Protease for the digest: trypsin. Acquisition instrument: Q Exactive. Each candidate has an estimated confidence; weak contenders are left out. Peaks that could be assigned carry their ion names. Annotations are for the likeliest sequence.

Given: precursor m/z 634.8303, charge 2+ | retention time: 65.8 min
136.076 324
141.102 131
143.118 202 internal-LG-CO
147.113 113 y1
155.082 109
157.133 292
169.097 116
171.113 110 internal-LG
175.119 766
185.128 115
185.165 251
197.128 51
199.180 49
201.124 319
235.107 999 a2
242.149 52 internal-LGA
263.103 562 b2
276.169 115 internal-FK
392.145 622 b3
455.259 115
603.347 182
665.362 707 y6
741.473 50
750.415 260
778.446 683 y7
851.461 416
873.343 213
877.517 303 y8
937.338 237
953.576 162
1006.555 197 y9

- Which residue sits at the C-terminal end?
  K, that is, lysine.

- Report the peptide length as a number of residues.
  Its length is 11 residues.

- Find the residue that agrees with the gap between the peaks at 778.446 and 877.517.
  The observed gap, 99.071, agrees with the residue mass of valine (V), 99.068.

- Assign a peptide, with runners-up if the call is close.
  * DFEVLGAFKDK (prob. 0.99)